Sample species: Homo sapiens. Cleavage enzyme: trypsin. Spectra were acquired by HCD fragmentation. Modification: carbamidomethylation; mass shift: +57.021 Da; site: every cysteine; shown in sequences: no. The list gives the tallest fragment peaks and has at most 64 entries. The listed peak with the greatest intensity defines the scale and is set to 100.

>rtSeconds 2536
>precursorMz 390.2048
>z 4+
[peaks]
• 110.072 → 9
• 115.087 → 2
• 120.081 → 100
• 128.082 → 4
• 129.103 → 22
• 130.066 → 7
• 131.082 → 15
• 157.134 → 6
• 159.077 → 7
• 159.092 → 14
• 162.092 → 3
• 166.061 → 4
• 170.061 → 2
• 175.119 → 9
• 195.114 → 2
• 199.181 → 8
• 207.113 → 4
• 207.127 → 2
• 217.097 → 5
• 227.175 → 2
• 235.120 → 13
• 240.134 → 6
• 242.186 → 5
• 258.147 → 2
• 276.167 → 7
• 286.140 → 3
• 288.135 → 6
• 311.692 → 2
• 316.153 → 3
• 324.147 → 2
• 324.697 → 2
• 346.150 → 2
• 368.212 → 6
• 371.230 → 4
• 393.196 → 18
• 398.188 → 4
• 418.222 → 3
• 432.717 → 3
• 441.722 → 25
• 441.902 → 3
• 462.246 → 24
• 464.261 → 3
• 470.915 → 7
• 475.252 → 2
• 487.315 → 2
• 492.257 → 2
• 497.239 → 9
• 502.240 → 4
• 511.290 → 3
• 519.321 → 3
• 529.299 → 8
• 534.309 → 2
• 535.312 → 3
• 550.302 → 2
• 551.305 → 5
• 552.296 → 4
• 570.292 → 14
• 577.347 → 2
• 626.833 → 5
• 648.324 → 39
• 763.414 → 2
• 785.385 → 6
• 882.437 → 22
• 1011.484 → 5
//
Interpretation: FSAIKEPHWWTR (99%)
Modified residues: none; Molecular formula: C75H104N20O17; Explained intensity: 76%; Bond coverage: 11 of 11; Protein match: Carbohydrate sulfotransferase 15 (CHST15, Q7LFX5); Residues: 281-292; Protein's organism: Homo sapiens; Order taken from the database: none
Assigned peaks:
imm. H	110.072
imm. F	120.081
internal SA-CO	131.082
internal SA	159.077
imm. W	159.092
y1	175.119
a2	207.113
b2-H2O	217.097
internal PH	235.120
internal KE-H2O	240.134
internal IK	242.186
internal KE	258.147
y2	276.167
b3-H2O	288.135
y4-NH3++	316.153
internal HW	324.147
internal IKE	371.230
y5++	393.196
y9+++	418.222
y6-H2O++	432.717
y6++	441.722
y10+++	441.902
y3	462.246
y11+++	470.915
internal KEPH	492.257
y7-H2O++	497.239
y8++	570.292
y9++	626.833
y4	648.324
y5	785.385
y6	882.437
y7	1011.484